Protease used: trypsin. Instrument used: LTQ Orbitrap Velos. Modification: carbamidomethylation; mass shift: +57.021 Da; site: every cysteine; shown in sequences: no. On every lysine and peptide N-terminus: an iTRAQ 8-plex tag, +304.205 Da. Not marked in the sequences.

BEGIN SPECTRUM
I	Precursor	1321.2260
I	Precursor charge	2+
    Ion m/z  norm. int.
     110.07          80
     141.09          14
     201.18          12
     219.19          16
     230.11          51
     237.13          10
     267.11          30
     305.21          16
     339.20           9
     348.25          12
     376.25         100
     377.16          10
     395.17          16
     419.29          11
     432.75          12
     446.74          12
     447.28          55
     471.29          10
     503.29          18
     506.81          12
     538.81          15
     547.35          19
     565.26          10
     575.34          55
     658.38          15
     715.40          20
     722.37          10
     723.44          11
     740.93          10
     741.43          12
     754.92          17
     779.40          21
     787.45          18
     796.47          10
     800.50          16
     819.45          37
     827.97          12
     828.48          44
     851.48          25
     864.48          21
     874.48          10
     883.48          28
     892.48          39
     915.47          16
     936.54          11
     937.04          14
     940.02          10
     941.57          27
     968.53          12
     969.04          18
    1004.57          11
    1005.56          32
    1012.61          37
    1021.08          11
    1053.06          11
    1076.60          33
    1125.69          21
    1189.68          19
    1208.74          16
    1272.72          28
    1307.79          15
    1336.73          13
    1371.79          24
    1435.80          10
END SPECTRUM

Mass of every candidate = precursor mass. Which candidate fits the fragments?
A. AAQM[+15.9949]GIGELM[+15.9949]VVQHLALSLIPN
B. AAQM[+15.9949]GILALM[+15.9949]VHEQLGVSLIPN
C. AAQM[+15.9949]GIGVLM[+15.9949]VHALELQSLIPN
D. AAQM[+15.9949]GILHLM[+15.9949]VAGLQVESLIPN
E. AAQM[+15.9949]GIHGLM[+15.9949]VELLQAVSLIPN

The answer is B, AAQM[+15.9949]GILALM[+15.9949]VHEQLGVSLIPN. Counting the matched b and y ions gives 7 for A, 13 for B, 7 for C, 8 for D and 7 for E.

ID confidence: almost certain, 99%
Assignments: {"b1": 376.25, "H immonium": 110.07, "b2": 447.28, "b3": 575.34, "y2": 230.11, "b6-CH4SO": 828.48, "b6": 892.48, "b8-CH4SO": 1012.61, "b8": 1076.60, "b7": 1005.56, "HE internal": 267.11, "b10-CH4SO": 1272.72, "b7-CH4SO": 941.57, "b11-CH4SO": 1371.79, "b9-CH4SO": 1125.69, "b5": 779.40, "a6": 864.48, "b5-CH4SO": 715.40, "a3": 547.35, "b9": 1189.68, "HEQ internal": 395.17, "b14++": 915.47, "tag ion": 305.21, "b4-CH4SO": 658.38, "b10": 1336.73, "a1": 348.25, "a2": 419.29, "b11": 1435.80, "b6-H2O": 874.48, "VH internal": 237.13, "b4": 722.37}